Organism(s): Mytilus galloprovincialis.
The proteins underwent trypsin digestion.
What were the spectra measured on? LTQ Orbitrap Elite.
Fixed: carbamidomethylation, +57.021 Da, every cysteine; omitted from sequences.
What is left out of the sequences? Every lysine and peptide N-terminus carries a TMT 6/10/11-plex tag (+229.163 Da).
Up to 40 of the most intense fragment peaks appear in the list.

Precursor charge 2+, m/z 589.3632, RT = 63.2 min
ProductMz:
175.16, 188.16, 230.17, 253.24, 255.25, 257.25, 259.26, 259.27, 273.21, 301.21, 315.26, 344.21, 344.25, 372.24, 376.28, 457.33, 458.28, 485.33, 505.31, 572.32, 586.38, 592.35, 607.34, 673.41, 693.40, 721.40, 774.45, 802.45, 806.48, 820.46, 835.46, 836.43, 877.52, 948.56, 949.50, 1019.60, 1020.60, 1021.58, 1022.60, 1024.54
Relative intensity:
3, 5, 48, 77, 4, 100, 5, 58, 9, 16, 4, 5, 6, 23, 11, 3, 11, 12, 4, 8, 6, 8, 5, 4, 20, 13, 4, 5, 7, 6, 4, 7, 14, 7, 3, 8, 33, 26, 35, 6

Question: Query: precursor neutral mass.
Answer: Evaluating 2 × (m/z − 1.00728) gives 1176.712 Da.

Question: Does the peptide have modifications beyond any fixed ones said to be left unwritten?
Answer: No, none to report.

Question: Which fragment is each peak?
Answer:
  230.17 cleaved tag
  273.21 a1
  301.21 b1
  344.25 a2
  372.24 b2
  376.28 y1
  457.33 a3
  485.33 b3
  505.31 y2
  586.38 b4
  592.35 y3
  673.41 b5
  693.40 y4
  774.45 a6
  802.45 b6
  806.48 y5
  877.52 y6

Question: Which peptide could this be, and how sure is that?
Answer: AAITSEK (0.99)